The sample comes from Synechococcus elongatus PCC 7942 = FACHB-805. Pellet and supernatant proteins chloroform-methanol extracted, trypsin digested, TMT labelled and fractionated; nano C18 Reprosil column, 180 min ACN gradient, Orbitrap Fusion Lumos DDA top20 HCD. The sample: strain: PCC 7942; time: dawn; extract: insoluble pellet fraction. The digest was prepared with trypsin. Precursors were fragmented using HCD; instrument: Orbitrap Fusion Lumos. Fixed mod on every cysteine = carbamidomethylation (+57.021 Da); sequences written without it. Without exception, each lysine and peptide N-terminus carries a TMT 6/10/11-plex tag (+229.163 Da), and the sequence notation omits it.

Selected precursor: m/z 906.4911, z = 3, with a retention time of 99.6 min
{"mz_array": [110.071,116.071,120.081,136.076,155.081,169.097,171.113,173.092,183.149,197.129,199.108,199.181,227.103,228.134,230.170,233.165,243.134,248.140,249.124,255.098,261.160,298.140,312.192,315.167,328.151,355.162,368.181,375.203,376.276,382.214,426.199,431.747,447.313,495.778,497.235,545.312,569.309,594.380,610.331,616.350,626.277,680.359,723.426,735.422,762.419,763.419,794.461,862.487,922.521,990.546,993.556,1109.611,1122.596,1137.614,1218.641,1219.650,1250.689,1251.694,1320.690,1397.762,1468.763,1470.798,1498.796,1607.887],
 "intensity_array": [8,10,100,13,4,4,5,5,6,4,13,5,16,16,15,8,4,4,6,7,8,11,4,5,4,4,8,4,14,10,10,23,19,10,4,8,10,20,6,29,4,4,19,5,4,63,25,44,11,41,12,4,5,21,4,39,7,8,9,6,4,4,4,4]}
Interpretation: VSEAFVQFLFTPEAQAEFAK (prob. 0.99)
Chemical formula: C123[13C]8H195N25[15N]2O35
Theoretical neutral mass: 2716.4518 Da
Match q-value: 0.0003
Observed mass: 2716.451 Da
Residues the ladder does not order: V1-E3
Assigned peaks: 120.081 is imm F | 171.113 is int. TP-CO | 199.108 is int. TP | 227.103 is int. PE | 228.134 is int. VQ | 230.170 is whole tag | 233.165 is int. FL-CO | 249.124 is int. FT | 261.160 is int. FL | 298.140 is int. PEA | 328.151 is int. TPE | 375.203 is int. FVQ | 376.276 is y(1) | 426.199 is int. PEAQ | 447.313 is y(2) | 497.235 is int. PEAQA | 545.312 is b(3) | 594.380 is y(3) | 610.331 is y(9)^2 | 616.350 is b(4) | 626.277 is int. PEAQAE | 723.426 is y(4) | 735.422 is a(5) | 763.419 is b(5) | 794.461 is y(5) | 862.487 is b(6) | 922.521 is y(6) | 990.546 is b(7) | 993.556 is y(7) | 1109.611 is a(8) | 1122.596 is y(8) | 1137.614 is b(8) | 1219.650 is y(9) | 1250.689 is b(9) | 1251.694 is b(9) isotope | 1320.690 is y(10) | 1397.762 is b(10)